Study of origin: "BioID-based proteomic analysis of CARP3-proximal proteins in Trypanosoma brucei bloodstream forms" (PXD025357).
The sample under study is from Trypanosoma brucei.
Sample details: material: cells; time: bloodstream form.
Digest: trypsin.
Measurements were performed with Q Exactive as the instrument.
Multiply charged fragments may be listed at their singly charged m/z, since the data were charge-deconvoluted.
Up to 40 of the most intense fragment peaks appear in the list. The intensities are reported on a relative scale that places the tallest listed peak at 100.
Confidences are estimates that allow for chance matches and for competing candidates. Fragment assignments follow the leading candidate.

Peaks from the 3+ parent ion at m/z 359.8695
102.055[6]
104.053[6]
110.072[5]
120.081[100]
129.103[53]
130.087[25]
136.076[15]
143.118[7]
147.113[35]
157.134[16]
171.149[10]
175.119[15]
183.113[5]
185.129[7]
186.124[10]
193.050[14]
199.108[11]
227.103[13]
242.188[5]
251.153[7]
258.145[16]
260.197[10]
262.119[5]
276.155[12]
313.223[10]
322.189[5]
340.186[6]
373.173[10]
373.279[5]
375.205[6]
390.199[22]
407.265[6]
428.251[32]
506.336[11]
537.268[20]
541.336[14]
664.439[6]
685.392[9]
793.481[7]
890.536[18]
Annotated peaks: y1 at 147.113, y2 at 276.155, y3 at 390.199, y4 at 537.268, b3 at 313.223, b4 at 428.251, b5 at 541.336, y1-H2O at 129.103, y1-NH3 at 130.087, y2-H2O at 258.145, y3-NH3 at 373.173, b2-NH3 at 183.113, internal AI-CO at 157.134, internal AI at 185.129, internal FN at 262.119, internal LFN at 375.205, immonium E at 102.055, immonium F at 120.081
Rank 1: KAIDLFNEK
Match probability: 99%
Runners-up: -
Formula: C49H80N12O15
Backbone bonds with an ion: 6 of 8
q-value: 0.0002
Order not fixed by the main ion series: K1-I3